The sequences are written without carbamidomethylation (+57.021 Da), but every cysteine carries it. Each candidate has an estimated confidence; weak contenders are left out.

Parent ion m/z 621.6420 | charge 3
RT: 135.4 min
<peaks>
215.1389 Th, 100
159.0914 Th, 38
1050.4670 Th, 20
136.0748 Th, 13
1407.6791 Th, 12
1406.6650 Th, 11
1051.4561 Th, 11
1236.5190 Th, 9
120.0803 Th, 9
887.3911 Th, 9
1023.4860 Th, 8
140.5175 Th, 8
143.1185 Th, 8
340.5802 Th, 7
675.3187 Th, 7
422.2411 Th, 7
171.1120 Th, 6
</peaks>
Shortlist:
1. AGFGRPDGEYWLGLEPV 90%
Chemical formula: C87H123N21O25
Precursor error: +2.3 ppm
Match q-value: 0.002
Protein's organism: Homo sapiens
Termini: one end was not made by the enzyme
Fragment annotation:
<peaks>
215.1389 Th, 100 [y2]
159.0914 Th, 38 [imm. W]
1050.4670 Th, 20 [b10]
136.0748 Th, 13 [imm. Y]
1407.6791 Th, 12 [b13 isotope]
1406.6650 Th, 11 [b13]
1051.4561 Th, 11 [?]
1236.5190 Th, 9 [b11]
120.0803 Th, 9 [imm. F]
887.3911 Th, 9 [b9]
1023.4860 Th, 8 [?]
140.5175 Th, 8 [?]
143.1185 Th, 8 [int LG-CO]
340.5802 Th, 7 [?]
675.3187 Th, 7 [b12++]
422.2411 Th, 7 [?]
171.1120 Th, 6 [int LG]
</peaks>

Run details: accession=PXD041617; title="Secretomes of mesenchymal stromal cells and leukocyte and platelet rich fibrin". The biological source of the sample is Homo sapiens. Recorded for this sample: material: L-PRF conditioned medium; extract: conditioned medium, 3 kDa ultrafiltration. Proteolysis: trypsin. MS2 spectra: HCD, acquired on LTQ Orbitrap Elite.